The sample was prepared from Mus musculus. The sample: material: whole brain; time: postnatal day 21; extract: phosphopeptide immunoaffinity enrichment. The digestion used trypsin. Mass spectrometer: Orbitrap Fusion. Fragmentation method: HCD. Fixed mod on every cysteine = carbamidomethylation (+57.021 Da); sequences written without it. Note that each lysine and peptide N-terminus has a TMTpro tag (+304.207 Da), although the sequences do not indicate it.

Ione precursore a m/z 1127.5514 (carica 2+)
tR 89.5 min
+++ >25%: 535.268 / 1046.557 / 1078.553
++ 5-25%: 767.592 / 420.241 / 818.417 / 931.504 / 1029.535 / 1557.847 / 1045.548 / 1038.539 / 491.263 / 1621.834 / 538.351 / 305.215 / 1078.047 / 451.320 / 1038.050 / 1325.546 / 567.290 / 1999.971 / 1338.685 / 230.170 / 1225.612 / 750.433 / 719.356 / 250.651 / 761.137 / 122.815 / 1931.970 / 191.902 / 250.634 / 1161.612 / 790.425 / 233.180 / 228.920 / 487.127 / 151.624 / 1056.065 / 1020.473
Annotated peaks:
mz,ion
305.215,cleaved tag
420.241,b1
451.320,y1
535.268,b2
538.351,y2
719.356,b4
750.433,y4-CH4SO
790.425,a5
818.417,b5
931.504,b6
1045.548,b7
1078.553,precursor-H3PO4^2
1225.612,y8-H3PO4
1338.685,y9-H3PO4
1621.834,y12-H3PO4
Top candidate: DDPSVINIS[Phospho]DEM[Oxidation]SK
Confidence in the match: confident
PTMs: phosphorylation on S9 and oxidation on M12 | Calculated mass: 2253.0733 Da | Error: +6.6 ppm | Bonds covered: 8 of 13 | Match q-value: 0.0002 | Organism: Mus musculus | Residues the ladder does not order: P3-S4, I8-M12